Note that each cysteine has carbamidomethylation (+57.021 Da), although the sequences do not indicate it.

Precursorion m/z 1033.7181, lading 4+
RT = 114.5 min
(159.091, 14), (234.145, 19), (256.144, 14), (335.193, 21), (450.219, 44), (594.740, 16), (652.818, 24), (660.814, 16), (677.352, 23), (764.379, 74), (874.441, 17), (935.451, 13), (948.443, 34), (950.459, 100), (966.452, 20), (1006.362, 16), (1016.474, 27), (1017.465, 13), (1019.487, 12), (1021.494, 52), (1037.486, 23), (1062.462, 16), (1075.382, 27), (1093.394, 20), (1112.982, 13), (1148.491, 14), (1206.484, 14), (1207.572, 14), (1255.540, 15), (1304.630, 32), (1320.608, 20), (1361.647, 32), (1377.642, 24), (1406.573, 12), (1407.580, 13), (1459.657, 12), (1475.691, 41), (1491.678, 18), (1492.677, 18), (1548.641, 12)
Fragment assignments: no ion series assigned
Candidates, best first: none found

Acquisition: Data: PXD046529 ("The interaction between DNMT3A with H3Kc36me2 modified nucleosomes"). organism=Homo sapiens. Cross-linking mass spectrometry of recombinant DNMT3A1 (residues 1-427) bound to H3Kc36me2-modified nucleosomes, to map the interfaces between the methyltransferase and the nucleosome. All runs come from one cross-linked complex and are repeat injections or replicates, with no condition groups. Proteolysis: trypsin. Data acquired on Orbitrap Fusion Lumos.